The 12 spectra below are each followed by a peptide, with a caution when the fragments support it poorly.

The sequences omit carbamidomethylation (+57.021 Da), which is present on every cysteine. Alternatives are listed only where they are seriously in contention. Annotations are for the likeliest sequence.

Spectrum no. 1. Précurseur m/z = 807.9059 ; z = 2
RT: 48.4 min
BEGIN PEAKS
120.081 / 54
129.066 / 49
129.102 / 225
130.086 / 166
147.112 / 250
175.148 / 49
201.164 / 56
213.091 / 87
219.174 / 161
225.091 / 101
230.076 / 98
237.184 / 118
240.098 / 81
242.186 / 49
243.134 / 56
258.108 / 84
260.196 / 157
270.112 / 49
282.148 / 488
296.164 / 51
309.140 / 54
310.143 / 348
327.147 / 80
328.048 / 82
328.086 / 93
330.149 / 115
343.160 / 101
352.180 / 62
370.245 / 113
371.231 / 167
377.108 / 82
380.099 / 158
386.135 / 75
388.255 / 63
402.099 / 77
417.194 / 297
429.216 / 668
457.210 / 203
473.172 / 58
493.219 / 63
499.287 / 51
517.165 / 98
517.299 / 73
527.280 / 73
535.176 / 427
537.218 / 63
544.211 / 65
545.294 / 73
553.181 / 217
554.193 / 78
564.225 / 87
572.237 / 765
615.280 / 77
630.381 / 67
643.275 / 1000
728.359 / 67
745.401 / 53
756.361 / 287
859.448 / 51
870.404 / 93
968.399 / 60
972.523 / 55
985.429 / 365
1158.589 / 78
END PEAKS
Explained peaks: 643.275 (b5), 985.429 (b8), 147.112 (y1), 129.102 (y1-H2O), 130.086 (y1-NH3), 260.196 (y2), 343.160 (internal DQV), 630.381 (y5), 493.219 (b8^2), 968.399 (b8-NH3), 972.523 (y8), 242.186 (y2-H2O)
Match: KYAEEDQVQELLK, carrying a sodium ion in place of a proton (+21.982 Da) at an undetermined site
Certainty: less likely, 35%

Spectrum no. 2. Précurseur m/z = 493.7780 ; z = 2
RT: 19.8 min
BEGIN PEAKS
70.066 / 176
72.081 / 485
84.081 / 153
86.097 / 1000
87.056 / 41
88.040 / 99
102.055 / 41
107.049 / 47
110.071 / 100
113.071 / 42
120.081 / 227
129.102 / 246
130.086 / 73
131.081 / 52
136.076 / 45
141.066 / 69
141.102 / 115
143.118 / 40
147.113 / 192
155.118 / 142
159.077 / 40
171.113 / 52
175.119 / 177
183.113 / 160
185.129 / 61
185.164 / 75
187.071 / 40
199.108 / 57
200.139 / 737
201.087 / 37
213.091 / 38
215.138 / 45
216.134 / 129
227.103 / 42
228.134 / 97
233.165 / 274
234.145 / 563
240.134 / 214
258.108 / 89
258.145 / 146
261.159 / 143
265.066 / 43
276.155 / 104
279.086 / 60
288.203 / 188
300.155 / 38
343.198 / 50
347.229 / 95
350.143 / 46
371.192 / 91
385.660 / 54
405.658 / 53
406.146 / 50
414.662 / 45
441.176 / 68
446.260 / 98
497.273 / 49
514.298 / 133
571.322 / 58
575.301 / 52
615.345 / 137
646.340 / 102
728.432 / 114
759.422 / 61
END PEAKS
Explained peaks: 86.097 (L/I immonium), 200.139 (a2), 129.102 (y1-H2O), 147.113 (y1), 84.081 (K-NH3 immonium), 258.145 (y2-H2O), 276.155 (y2), 646.340 (y6), 446.260 (y4), 228.134 (b2), 371.192 (internal IAEG), 258.108 (internal AEG), 130.086 (y1-NH3), 759.422 (y7), 575.301 (y5), 87.056 (a1), 102.055 (E immonium), 300.155 (internal EGI)
Match: NIIAEGIEK
Certainty: highly likely, 95%
Share of listed intensity explained: 40%; From protein: Fatty acid synthase subunit alpha (FAS2, P19097); Specificity: one end was not made by the enzyme; Residues the ladder does not order: N1-I2, G6-I7

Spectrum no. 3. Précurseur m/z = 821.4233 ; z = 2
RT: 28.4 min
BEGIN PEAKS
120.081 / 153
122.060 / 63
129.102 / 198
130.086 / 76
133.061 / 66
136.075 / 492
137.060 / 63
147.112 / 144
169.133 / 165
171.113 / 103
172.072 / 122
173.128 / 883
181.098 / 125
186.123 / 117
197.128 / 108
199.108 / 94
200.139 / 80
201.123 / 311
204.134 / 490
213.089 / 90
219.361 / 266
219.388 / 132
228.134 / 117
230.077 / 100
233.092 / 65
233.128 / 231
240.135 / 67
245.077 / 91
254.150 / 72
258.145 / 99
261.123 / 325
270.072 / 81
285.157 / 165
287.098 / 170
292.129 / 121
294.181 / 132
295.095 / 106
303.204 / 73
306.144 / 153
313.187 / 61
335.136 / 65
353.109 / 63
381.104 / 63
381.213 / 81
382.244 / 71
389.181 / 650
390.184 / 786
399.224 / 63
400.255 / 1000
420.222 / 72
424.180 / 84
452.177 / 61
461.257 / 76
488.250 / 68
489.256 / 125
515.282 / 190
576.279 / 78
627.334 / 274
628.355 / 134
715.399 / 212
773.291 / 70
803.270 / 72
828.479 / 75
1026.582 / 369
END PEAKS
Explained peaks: 400.255 (y4), 173.128 (a2), 204.134 (y2), 1026.582 (y10), 201.123 (b2), 627.334 (internal PTLSLD), 715.399 (y7), 129.102 (y1-H2O), 515.282 (y5), 287.098 (internal GND), 285.157 (internal LGN), 147.112 (y1), 186.123 (y2-H2O), 258.145 (b3), 130.086 (y1-NH3), 828.479 (y8), 303.204 (y3), 254.150 (internal PVG), 382.244 (y4-H2O), 240.135 (b3-H2O), 399.224 (internal PTLS)
Match: SLGNDEPTLSLDPVGK
Certainty: almost certain, 99%
Share of listed intensity explained: 45%; From protein: Coatomer subunit beta' (SEC27, P41811); Specificity: one end was not made by the enzyme; Residues the ladder does not order: S1-L2, N4-E6, P7-T8, S10-L11

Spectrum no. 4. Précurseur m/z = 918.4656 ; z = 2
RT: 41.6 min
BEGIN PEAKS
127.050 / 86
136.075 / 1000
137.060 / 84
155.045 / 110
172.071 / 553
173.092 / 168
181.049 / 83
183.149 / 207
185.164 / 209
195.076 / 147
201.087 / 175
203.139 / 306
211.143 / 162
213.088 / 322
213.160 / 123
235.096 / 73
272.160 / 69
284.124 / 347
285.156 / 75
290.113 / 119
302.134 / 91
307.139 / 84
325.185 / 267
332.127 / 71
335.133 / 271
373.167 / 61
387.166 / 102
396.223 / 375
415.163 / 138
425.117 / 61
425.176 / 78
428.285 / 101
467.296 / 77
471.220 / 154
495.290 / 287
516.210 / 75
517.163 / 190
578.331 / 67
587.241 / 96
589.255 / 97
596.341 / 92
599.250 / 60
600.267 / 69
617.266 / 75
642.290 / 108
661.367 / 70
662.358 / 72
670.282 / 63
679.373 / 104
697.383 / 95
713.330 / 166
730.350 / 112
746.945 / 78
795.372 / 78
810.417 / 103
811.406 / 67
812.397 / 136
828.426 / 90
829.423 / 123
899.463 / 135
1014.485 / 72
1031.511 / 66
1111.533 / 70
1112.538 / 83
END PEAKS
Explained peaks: 136.075 (Y immonium), 172.071 (b2), 396.223 (internal PINA), 284.124 (internal AET-H2O), 203.139 (y2), 495.290 (internal PINAV), 335.133 (b3), 325.185 (internal PIN), 713.330 (b7-NH3), 415.163 (b4-NH3), 812.397 (b8-NH3), 829.423 (b8), 730.350 (b7), 155.045 (b2-NH3), 642.290 (b6-NH3), 596.341 (internal PINAVT), 302.134 (internal AET), 307.139 (a3), 285.156 (internal NAV), 1014.485 (b10-NH3), 332.127 (internal MAE), 272.160 (internal AVT), 811.406 (b8-H2O), 1031.511 (b10)
Match: GNYPINAVTTMAETAVIA
Certainty: highly likely, 90%
Share of listed intensity explained: 53%; From protein: Pyruvate kinase 1 (CDC19, P00549); Specificity: one end was not made by the enzyme; Residues the ladder does not order: G1-N2, P4-A7, M11-V16, I17-A18

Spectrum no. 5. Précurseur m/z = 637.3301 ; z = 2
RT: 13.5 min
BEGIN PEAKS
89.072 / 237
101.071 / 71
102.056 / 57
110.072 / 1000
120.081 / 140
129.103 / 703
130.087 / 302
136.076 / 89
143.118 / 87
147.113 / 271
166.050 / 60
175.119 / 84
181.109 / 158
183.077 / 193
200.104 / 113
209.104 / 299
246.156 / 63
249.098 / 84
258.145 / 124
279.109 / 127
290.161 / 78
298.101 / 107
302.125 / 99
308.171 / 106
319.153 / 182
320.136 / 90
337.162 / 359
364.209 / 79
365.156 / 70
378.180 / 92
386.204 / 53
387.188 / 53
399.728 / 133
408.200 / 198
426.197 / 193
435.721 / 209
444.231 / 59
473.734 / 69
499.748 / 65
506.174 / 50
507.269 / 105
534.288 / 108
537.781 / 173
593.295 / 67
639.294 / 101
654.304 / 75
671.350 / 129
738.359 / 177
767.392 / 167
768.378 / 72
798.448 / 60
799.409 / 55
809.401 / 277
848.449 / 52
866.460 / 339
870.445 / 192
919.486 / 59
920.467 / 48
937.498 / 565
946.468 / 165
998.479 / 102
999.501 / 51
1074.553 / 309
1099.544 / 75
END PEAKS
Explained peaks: 110.072 (H immonium), 129.103 (y1-H2O), 937.498 (y8), 337.162 (b3), 866.460 (y7), 1074.553 (y9), 130.087 (y1-NH3), 209.104 (internal HA), 147.113 (y1), 408.200 (b4), 183.077 (b2-NH3), 870.445 (b8), 319.153 (b3-H2O), 537.781 (y9^2), 767.392 (y6), 181.109 (internal HA-CO), 258.145 (y2-H2O), 200.104 (b2), 308.171 (internal HAV), 507.269 (b5), 320.136 (b3-NH3), 654.304 (y5), 101.071 (Q immonium), 593.295 (y10-NH3^2), 919.486 (y8-H2O), 102.056 (E immonium), 386.204 (y3-H2O), 387.188 (y3-NH3), 848.449 (y7-H2O), 920.467 (y8-NH3)
Match: AQHAVILDQEK, carrying a sodium ion in place of a proton (+21.982 Da) at an undetermined site
Certainty: highly likely, 90%

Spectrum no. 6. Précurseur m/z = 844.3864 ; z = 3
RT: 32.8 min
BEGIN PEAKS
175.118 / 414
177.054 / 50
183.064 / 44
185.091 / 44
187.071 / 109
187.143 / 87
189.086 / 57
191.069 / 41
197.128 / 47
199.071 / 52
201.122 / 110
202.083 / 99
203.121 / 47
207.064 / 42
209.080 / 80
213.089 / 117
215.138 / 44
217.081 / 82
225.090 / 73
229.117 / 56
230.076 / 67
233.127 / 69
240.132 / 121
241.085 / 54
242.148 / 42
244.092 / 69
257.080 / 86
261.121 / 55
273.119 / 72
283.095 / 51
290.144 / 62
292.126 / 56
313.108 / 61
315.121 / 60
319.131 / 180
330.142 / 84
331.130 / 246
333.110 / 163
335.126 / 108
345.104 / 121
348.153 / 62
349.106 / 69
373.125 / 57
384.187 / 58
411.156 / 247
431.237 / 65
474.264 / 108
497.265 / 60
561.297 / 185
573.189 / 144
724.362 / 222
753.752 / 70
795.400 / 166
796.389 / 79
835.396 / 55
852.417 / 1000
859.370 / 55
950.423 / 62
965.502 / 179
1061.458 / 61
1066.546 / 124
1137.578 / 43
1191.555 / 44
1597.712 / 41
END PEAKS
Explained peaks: 852.417 (y8), 175.118 (y1), 724.362 (y6), 561.297 (y5), 965.502 (y9), 795.400 (y7), 1066.546 (y10), 345.104 (internal DND), 240.132 (b3-H2O), 201.122 (internal TV), 187.071 (internal DA), 474.264 (y4), 202.083 (internal DN-CO), 187.143 (internal TI-CO), 217.081 (internal TD), 273.119 (y2-NH3), 230.076 (internal DN), 290.144 (y2), 497.265 (b6-H2O), 384.187 (b5-H2O), 189.086 (internal ST), 292.126 (internal GAY), 229.117 (internal ID), 835.396 (y8-NH3), 859.370 (b9), 199.071 (internal TD-H2O), 197.128 (internal TI-H2O), 215.138 (internal TI), 1137.578 (y11), 242.148 (internal IGA)
Match: GTVGSIDNDMSTTDATIGAYSALDR
Certainty: highly likely, 90%
Share of listed intensity explained: 58%; From protein: ATP-dependent 6-phosphofructokinase subunit beta (PFK2, P16862); Specificity: one end was not made by the enzyme; Residues the ladder does not order: G1-D9, M10-D14, A22-L23

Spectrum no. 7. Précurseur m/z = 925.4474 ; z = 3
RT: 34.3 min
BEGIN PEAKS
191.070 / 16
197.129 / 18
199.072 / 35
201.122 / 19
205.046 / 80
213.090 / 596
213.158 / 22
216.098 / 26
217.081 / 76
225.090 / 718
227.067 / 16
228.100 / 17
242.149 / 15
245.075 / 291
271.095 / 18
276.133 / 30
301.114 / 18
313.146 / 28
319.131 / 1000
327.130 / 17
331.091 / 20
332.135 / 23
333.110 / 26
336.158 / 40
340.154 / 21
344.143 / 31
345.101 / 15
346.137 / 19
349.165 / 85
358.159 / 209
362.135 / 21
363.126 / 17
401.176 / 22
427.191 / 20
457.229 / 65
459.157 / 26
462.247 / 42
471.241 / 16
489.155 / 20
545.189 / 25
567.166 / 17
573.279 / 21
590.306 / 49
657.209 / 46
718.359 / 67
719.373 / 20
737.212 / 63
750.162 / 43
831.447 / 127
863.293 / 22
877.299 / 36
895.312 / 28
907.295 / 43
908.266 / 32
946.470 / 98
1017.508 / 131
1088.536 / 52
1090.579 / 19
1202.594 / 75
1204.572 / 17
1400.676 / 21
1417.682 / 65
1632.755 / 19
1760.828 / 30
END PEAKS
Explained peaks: 245.075 (b2), 358.159 (b3), 1017.508 (y8), 831.447 (y6), 946.470 (y7), 349.165 (y2), 217.081 (a2), 1202.594 (y10), 718.359 (y5), 457.229 (b4), 1417.682 (y12), 1088.536 (y9), 590.306 (y4), 462.247 (y3), 344.143 (internal VED), 1760.828 (y15), 332.135 (y2-NH3), 401.176 (internal SQNA), 573.279 (y4-NH3), 340.154 (b3-H2O), 346.137 (internal SGNS), 227.067 (b2-H2O)
Match: DEIVLSGNSVEDVSQNAADLQQICR[+14.0157]
Certainty: highly likely, 90%
Share of listed intensity explained: 33%; Residues the ladder does not order: D1-E2, L5-V10, E11-V13, S14-Q15, C24-R25

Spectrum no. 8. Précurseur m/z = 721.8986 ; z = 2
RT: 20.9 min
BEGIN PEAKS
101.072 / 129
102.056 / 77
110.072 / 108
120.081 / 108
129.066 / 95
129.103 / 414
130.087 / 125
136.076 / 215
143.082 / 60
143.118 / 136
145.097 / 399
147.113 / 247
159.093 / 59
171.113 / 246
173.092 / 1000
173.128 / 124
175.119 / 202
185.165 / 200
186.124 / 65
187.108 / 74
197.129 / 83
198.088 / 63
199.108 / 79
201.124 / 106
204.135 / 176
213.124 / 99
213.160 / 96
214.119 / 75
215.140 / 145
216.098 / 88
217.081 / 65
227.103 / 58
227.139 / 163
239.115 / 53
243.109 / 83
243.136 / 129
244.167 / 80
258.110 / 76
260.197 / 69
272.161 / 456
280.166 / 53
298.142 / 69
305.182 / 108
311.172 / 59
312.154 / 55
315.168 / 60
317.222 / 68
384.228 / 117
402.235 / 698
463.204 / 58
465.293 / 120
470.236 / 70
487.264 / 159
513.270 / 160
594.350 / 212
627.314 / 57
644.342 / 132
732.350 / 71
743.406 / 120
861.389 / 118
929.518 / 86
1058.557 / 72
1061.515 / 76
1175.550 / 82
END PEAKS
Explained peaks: 173.092 (b2), 402.235 (y4), 272.161 (b3), 129.103 (y1-H2O), 145.097 (a2), 147.113 (y1), 171.113 (internal AV), 185.165 (internal VI-CO), 204.135 (y2), 513.270 (y5-NH3), 215.140 (internal IE-CO), 143.118 (internal AV-CO), 644.342 (y6), 243.136 (internal IE), 101.072 (Q immonium), 130.087 (y1-NH3), 743.406 (y7), 384.228 (y4-H2O), 305.182 (y3), 213.160 (internal VI), 243.109 (internal NQ), 244.167 (a3), 199.108 (internal PT), 102.056 (E immonium), 214.119 (internal VN), 187.108 (y2-NH3), 1058.557 (y10), 217.081 (internal ES), 186.124 (y2-H2O), 627.314 (y6-NH3)
Match: TAVIESVVNQPTGK
Certainty: almost certain, 99%
Share of listed intensity explained: 65%; From protein: Fatty acid synthase subunit beta (FAS1, P07149); Specificity: one end was not made by the enzyme; Residues the ladder does not order: T1-A2, E5-V7, N9-Q10

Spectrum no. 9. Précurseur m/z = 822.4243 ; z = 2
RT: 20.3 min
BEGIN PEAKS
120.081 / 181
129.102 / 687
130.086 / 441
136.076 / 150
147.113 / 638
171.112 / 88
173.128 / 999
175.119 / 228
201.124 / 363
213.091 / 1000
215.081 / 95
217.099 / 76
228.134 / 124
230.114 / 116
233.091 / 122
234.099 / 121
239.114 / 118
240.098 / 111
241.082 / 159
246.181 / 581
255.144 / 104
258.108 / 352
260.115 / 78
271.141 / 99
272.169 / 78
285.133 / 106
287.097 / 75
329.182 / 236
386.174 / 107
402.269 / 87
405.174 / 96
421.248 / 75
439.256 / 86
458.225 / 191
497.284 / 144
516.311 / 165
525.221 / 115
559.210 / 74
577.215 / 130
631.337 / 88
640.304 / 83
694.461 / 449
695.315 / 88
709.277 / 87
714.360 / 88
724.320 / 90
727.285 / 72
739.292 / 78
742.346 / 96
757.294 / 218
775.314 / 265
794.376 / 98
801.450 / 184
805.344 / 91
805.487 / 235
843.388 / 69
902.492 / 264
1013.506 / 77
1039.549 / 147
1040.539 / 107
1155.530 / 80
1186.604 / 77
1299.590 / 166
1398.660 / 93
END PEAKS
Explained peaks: 173.128 (a2), 129.102 (y1-H2O), 147.113 (y1), 246.181 (y2), 130.086 (y1-NH3), 201.124 (b2), 258.108 (internal QE), 902.492 (y9), 329.182 (b3), 458.225 (b4), 801.450 (y8), 120.081 (F immonium), 1299.590 (b12), 516.311 (y5), 1039.549 (y10), 228.134 (internal VQ), 239.114 (internal HT), 230.114 (internal QE-CO), 240.098 (internal QE-H2O), 285.133 (internal FH), 271.141 (internal NGV), 405.174 (internal QEF), 742.346 (b6), 1398.660 (b13), 631.337 (y6), 171.112 (internal GI), 714.360 (a6), 402.269 (y4), 1186.604 (y11), 1013.506 (b9), 287.097 (internal DNG), 843.388 (b7)
Match: TVQEFHTGIDNGVVK
Certainty: almost certain, 99%
Share of listed intensity explained: 59%; From protein: Fructose-bisphosphate aldolase (FBA1, P14540); Specificity: one end was not made by the enzyme; Residues the ladder does not order: T1-V2, G8-I9

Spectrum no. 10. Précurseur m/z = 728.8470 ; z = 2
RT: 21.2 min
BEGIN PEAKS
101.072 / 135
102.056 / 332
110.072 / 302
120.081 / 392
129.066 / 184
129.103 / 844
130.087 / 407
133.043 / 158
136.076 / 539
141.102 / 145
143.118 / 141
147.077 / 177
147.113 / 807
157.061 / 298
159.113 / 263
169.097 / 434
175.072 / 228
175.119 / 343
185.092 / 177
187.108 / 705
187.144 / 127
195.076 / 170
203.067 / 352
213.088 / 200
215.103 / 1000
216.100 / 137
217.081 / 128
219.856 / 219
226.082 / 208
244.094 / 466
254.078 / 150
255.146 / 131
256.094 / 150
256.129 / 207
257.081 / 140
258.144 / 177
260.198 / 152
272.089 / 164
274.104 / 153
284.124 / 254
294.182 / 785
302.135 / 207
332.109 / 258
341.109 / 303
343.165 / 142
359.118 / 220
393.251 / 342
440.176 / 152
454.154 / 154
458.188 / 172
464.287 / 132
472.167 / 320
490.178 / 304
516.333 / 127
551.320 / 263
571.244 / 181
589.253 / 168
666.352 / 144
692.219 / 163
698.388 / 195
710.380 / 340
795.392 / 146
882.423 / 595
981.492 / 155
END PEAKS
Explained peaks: 215.103 (b2), 129.103 (y1-H2O), 147.113 (y1), 294.182 (y2), 187.108 (a2), 882.423 (y8), 130.087 (y1-NH3), 120.081 (F immonium), 393.251 (y3), 102.056 (E immonium), 551.320 (y5), 332.109 (internal SED), 284.124 (b3-H2O), 302.135 (b3), 258.144 (internal SAV), 458.188 (b5-H2O), 981.492 (y9), 274.104 (internal DSA), 256.094 (internal DSA-H2O), 795.392 (y7), 666.352 (y6), 464.287 (y4)
Match: VDSSSVSEDSAVFK
Certainty: almost certain, 99%
Share of listed intensity explained: 48%; From protein: Fatty acid synthase subunit beta (FAS1, P07149); Specificity: one end was not made by the enzyme; Residues the ladder does not order: V1-D2

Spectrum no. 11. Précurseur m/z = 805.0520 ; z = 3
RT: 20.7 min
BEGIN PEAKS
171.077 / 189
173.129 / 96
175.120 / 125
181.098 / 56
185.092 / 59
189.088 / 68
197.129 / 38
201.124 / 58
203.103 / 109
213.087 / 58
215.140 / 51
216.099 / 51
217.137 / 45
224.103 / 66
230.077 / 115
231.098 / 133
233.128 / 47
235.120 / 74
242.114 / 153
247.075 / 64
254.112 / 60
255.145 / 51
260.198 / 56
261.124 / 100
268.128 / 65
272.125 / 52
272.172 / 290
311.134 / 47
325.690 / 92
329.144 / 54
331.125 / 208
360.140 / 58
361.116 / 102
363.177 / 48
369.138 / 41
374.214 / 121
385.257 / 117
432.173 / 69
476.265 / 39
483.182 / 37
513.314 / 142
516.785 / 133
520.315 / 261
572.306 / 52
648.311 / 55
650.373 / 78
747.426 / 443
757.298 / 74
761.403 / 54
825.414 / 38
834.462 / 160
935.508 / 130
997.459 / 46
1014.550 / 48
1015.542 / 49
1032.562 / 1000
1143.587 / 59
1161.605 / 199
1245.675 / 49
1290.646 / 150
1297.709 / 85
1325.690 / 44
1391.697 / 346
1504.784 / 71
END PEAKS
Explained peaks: 1032.562 (y9), 747.426 (y6), 1391.697 (y12), 272.172 (y2), 331.125 (internal TND), 1161.605 (y10), 171.077 (internal ST-H2O), 834.462 (y7), 242.114 (b3-H2O), 1290.646 (y11), 513.314 (y4), 231.098 (internal TE), 516.785 (y9^2), 935.508 (y8), 175.120 (y1), 374.214 (y6^2), 385.257 (y3), 230.077 (internal ND), 203.103 (internal TT), 361.116 (internal NDM), 325.690 (y5^2), 650.373 (y5), 235.120 (internal PH), 1504.784 (y13), 432.173 (internal TTND), 189.088 (internal ST), 247.075 (internal DM), 1143.587 (y10-H2O), 185.092 (internal SP), 213.087 (internal TE-H2O), 360.140 (internal TEE), 648.311 (internal PTSPHQ), 329.144 (b4-H2O), 572.306 (y10-H2O^2), 255.145 (y2-NH3), 215.140 (internal IT), 216.099 (internal TN), 1015.542 (y9-NH3), 363.177 (internal PHQ), 1014.550 (y9-H2O), 476.265 (internal PHQI), 197.129 (internal IT-H2O)
Match: ASTSTTNDMITEEPTSPHQIPR
Certainty: almost certain, 99%
Share of listed intensity explained: 79%; From protein: Glycogen phosphorylase (GPH1, P06738); Specificity: one end was not made by the enzyme; Residues the ladder does not order: A1-M9

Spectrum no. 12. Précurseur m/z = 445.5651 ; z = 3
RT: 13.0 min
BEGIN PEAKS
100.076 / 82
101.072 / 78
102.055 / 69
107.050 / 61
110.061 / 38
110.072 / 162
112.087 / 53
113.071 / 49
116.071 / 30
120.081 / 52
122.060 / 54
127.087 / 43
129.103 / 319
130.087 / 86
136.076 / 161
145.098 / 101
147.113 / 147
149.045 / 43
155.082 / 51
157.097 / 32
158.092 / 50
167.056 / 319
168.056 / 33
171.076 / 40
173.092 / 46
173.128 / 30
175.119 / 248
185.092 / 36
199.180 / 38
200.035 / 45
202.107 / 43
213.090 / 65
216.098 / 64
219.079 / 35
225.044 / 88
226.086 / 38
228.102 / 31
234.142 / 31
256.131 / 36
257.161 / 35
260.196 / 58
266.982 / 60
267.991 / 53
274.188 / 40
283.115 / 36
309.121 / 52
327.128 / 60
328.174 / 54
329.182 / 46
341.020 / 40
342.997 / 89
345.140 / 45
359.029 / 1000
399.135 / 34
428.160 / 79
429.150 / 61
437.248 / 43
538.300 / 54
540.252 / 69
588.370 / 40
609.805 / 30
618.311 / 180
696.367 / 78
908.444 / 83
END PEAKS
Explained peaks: 129.103 (a2), 175.119 (y1), 618.311 (y11^2), 136.076 (Y immonium), 908.444 (y8), 696.367 (y6), 328.174 (internal GNR), 538.300 (y4), 112.087 (R-NH3 immonium), 158.092 (y1-NH3), 437.248 (y3), 274.188 (y2), 257.161 (y2-NH3), 157.097 (b2)
Match: VGNRPDSATYVR
Certainty: almost certain, 99%
Share of listed intensity explained: 26%; From protein: C-1-tetrahydrofolate synthase, cytoplasmic (ADE3, P07245); Specificity: one end was not made by the enzyme; Residues the ladder does not order: N3-R4, P5-D6, S7-A8

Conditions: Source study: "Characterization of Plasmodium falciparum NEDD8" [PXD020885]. The material is from Saccharomyces cerevisiae. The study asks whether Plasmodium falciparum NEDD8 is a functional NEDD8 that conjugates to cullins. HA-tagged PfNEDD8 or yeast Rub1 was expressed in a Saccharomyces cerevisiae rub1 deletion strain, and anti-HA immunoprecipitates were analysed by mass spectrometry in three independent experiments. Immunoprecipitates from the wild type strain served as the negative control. Experimental condition: strain: BY4741; material: anti-HA immunoprecipitate of cell lysate; genotype: rub1 deletion expressing HA-tagged P. falciparum NEDD8; treatment: anti-HA immunoprecipitation; medium: YPD; extract: in-gel tryptic digest. enzyme=trypsin. The mass spectrometer used was Q Exactive HF, with HCD as the fragmentation method.